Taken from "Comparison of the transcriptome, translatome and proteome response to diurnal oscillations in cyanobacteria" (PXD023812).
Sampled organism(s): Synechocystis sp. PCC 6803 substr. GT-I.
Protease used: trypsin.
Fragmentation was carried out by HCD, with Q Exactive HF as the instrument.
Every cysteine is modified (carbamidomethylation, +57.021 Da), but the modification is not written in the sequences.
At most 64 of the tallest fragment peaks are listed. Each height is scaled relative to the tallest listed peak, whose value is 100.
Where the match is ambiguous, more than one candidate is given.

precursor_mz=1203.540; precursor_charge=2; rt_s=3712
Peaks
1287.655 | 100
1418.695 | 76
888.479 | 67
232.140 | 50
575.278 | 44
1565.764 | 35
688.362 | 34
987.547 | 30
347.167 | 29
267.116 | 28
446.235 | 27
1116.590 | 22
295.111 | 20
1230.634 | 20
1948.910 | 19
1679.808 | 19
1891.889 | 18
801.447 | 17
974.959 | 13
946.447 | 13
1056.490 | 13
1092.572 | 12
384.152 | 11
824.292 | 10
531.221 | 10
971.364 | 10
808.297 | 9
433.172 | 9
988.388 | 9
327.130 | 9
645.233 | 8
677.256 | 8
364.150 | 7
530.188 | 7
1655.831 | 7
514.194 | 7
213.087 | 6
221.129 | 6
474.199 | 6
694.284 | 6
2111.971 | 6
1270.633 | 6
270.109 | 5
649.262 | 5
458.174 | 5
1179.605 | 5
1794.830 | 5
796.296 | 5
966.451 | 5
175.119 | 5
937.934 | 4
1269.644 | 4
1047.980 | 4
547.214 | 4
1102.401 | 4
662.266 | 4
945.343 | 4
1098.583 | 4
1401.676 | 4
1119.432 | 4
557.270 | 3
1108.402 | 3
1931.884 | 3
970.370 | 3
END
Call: MYYGPDNFMGNEVSLLEVDGR
Conf.: high
Calculated monoisotopic mass: 2405.0668 Da | Explained intensity: 88% | Backbone bonds with an ion: 19 of 20 | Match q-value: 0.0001 | Species: Synechocystis sp. | Order not shown by the fragments: M1-Y2
Assignments: 1287.655 [y12] | 1418.695 [y13] | 888.479 [y8] | 232.140 [y2] | 575.278 [y5] | 1565.764 [y14] | 688.362 [y6] | 987.547 [y9] | 347.167 [y3] | 267.116 [a2] | 446.235 [y4] | 1116.590 [y10] | 295.111 [b2] | 1230.634 [y11] | 1948.910 [y18] | 1679.808 [y15] | 1891.889 [y17] | 801.447 [y7] | 974.959 [y18^2] | 946.447 [y17^2] | 1056.490 [y19^2] | 384.152 [internal-GPDN] | 824.292 [b7-NH3] | 971.364 [b8-NH3] | 433.172 [internal-YGPD] | 988.388 [b8] | 327.130 [internal-PDN] | 213.087 [internal-PD] | 474.199 [internal-PDNF] | 2111.971 [y19] | 1270.633 [y12-NH3] | 270.109 [internal-GPD] | 458.174 [b3] | 1794.830 [y16] | 966.451 [y18-NH3^2] | 175.119 [y1] | 937.934 [y17-NH3^2] | 1269.644 [y12-H2O] | 1047.980 [y19-NH3^2] | 1102.401 [b9-NH3] | 1098.583 [y10-H2O] | 1401.676 [y13-NH3] | 1119.432 [b9] | 557.270 [y5-H2O] | 1931.884 [y18-NH3] | 970.370 [b8-H2O]